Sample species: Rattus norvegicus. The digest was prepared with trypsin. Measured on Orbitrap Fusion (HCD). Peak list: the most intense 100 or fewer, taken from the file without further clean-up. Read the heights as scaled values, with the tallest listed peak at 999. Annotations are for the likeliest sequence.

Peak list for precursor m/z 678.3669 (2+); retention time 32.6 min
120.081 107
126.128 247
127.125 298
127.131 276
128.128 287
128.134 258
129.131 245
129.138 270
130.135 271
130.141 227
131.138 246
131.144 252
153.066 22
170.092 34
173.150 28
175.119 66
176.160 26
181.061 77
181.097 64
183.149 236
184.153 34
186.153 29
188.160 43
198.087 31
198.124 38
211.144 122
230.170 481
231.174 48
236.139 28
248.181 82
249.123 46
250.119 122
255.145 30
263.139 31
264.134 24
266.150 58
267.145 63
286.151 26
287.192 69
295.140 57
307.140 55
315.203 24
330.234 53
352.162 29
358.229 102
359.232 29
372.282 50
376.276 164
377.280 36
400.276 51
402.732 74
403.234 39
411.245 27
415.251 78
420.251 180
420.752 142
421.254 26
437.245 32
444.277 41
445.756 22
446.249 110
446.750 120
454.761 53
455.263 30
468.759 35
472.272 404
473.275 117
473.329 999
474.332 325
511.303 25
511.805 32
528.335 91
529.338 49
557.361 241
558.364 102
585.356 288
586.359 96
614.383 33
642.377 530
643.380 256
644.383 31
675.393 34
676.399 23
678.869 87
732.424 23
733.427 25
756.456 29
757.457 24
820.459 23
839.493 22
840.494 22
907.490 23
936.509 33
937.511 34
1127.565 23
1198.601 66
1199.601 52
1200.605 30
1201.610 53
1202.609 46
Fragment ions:
175.119	y1 +R
287.192	b1 +(tmt)-G
400.276	b2 +L
528.335	b3 +Q
732.424	b5 +FG
286.151	y2-NH3
511.303	b3-NH3
372.282	a2
120.081	imm. F
230.170	whole tag
126.128	reporter ion
127.125	reporter ion
127.131	reporter ion
128.128	reporter ion
128.134	reporter ion
129.131	reporter ion
129.138	reporter ion
130.135	reporter ion
130.141	reporter ion
131.138	reporter ion
131.144	reporter ion
231.174	whole tag iso1
529.338	b3 iso1
Peptide call: (tmt)-GLQFGSSFQR, probability 90%
Modified residues: a TMT 6/10/11-plex tag on the N-terminus | Molecular formula: C58[13C]4H95N16[15N]O17 | Calculated monoisotopic mass: 1354.7196 Da | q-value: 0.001 | Protein's organism: Rattus norvegicus | Residues whose order the peaks leave open: F4-G5, S6-Q9